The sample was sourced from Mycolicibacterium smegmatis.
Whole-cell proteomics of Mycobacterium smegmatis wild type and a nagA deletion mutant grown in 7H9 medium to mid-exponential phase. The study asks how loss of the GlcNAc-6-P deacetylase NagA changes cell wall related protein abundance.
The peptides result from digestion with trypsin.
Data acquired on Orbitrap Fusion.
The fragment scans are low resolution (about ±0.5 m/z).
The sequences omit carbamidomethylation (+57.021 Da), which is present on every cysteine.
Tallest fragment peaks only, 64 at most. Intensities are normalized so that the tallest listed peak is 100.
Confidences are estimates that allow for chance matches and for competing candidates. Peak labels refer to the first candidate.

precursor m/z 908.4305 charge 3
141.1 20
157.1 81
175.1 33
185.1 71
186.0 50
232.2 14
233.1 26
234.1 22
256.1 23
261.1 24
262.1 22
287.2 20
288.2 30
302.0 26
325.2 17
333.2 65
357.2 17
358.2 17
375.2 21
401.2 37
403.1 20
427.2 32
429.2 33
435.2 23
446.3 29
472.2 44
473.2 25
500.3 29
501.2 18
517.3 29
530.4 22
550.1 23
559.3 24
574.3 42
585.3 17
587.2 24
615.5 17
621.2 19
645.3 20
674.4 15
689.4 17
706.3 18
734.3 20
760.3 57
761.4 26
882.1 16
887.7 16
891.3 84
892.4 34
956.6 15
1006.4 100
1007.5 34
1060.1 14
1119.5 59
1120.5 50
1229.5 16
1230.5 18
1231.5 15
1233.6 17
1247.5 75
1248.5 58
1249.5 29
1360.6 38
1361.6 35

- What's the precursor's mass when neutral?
  2722.270 Da, which is the difference m/z − 1.00728 multiplied by 3.

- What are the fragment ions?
  175.1: y1
427.2: y3
574.3: y4
760.3: y6
891.3: y7
446.3: y7++
1006.4: y8
1119.5: y9
1247.5: y10
1360.6: y11
185.1: b2
256.1: b3
517.3: b5
1229.5: y10-H2O
1230.5: y10-NH3
500.3: b5-NH3
157.1: y1-H2O or a2
761.4: y6 iso1
892.4: y7 iso1
1007.5: y8 iso1
1120.5: y9 iso1
1231.5: y10-NH3 iso1
1248.5: y10 iso1
1361.6: y11 iso1

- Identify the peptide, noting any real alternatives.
  1. ALANFLFGDDDALIQIDMGEFHDR, 99%

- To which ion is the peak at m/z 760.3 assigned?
  For m/z 760.3, the assignment is y6: the last 6 residues (GEFHDR), charge 1+.

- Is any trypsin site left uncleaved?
  No site was missed.